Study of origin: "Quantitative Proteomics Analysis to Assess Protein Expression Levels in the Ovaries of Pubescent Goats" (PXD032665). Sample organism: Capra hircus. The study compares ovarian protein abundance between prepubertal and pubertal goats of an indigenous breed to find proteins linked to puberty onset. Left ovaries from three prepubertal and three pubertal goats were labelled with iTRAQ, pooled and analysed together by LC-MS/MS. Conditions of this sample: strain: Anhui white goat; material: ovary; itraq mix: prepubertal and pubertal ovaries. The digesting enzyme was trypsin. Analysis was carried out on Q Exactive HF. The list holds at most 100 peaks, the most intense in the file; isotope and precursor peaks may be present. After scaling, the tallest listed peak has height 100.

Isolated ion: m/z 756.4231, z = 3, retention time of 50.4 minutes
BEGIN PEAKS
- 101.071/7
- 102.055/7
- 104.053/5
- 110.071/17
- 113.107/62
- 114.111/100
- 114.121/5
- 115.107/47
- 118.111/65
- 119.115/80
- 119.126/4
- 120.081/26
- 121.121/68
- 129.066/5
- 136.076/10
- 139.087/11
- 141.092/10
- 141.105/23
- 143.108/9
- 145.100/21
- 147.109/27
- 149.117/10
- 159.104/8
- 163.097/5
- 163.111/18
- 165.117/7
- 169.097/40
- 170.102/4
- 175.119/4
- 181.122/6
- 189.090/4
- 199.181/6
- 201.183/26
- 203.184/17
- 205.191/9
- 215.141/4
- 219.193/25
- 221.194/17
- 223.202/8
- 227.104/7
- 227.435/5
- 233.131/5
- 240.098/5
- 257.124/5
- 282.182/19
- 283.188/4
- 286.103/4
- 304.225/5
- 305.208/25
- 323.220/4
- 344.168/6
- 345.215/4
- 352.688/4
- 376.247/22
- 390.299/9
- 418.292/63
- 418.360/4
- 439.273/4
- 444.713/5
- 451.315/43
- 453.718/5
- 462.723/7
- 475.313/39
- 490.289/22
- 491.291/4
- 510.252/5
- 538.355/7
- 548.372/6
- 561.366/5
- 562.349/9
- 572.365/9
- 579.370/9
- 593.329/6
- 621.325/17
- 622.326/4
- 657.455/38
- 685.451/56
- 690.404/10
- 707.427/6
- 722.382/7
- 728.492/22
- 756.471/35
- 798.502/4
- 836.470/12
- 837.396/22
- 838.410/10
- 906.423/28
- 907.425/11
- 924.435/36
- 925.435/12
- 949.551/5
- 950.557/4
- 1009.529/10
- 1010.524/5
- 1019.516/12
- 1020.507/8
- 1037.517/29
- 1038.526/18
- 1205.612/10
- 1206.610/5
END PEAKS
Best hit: [iTRAQ8plex]-ANMTDSLPALLEQQK[iTRAQ8plex]
Confidence: secure
PTMs: an iTRAQ 8-plex tag on the N-terminus and an iTRAQ 8-plex tag on K15 | Formula: C84[13C]14H167N25[15N]2O31S | Calculated mass: 2266.2452 Da | Bonds covered: 13 of 14 | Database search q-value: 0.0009 | Observed mass: 2266.247 Da
Fragment assignments: 101.07 Q immonium; 102.06 E immonium; 104.05 M immonium; 113.11 reporter ion; 114.11 reporter ion; 114.12 reporter ion; 115.11 reporter ion; 118.11 reporter ion; 119.12 reporter ion; 121.12 reporter ion; 305.21 cleaved tag; 376.25 b1; 451.32 y1; 490.29 b2; 491.29 b2 isotope; 561.37 y2-H2O; 562.35 y2-NH3; 579.37 y2; 593.33 a3; 621.33 b3; 622.33 b3 isotope; 690.40 y3-NH3; 707.43 y3; 722.38 b4; 836.47 y4; 837.40 b5; 906.42 b6-H2O; 907.43 b6-H2O isotope; 924.44 b6; 925.44 b6 isotope; 949.55 y5; 950.56 y5 isotope; 1019.52 b7-H2O; 1020.51 b7-NH3; 1037.52 b7; 1038.53 b7 isotope; 1205.61 b9; 1206.61 b9 isotope